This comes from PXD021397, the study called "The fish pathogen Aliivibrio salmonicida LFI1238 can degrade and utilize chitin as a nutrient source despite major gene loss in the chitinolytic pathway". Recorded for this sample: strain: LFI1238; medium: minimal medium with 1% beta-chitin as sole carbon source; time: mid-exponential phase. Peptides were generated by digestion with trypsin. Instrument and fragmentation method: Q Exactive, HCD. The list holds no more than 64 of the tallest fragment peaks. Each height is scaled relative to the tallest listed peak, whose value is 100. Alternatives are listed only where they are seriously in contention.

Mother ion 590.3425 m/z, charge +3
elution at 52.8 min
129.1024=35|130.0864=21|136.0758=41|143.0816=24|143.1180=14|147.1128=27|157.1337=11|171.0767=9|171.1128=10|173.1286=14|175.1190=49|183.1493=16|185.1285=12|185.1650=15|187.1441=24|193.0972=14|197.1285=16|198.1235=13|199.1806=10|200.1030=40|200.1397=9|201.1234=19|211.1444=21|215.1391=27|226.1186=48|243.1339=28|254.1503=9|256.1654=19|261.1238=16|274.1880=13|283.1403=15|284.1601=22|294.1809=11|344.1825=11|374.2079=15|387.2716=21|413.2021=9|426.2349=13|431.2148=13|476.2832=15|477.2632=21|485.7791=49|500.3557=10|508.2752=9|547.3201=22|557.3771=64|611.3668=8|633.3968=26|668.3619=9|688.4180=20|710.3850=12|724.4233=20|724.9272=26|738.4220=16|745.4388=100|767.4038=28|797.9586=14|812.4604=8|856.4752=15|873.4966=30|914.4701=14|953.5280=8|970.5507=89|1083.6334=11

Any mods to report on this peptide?
No, nothing to report.

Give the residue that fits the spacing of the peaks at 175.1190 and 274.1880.
The step is 99.0690; valine (V) has residue mass 99.0684 and matches it.

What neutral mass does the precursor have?
Evaluating 3 × (m/z − 1.00728) gives 1768.006 Da.

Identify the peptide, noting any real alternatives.
AALSTLELPQGMGLIVR [90%]

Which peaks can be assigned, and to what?
143.0816 b2
143.1180 internal-GL-CO
157.1337 internal-AL-CO
171.1128 internal-GL
173.1286 internal-LS-CO
175.1190 y1
183.1493 internal-LP-CO
185.1285 internal-AL
187.1441 internal-TL-CO
197.1285 internal-TL-H2O
198.1235 internal-PQ-CO
201.1234 internal-LS
211.1444 internal-LP
215.1391 internal-TL
226.1186 internal-PQ
243.1339 internal-LE
256.1654 b3
274.1880 y2
283.1403 internal-PQG
344.1825 internal-TLE
387.2716 y3
426.2349 b5-H2O
431.2148 internal-STLE
477.2632 y9-NH3^2
485.7791 y9^2
500.3557 y4
557.3771 y5
668.3619 b7-H2O
688.4180 y6
745.4388 y7
856.4752 y8-NH3
873.4966 y8
953.5280 y9-NH3
970.5507 y9
1083.6334 y10
Probable second peptide in the scan: AQVPLSEMFGYATSLR, 3+, precursor 590.64. Ions: b2 200.1030, y4 476.2832, y5 547.3201, y6 710.3850, y7 767.4038, y8 914.4701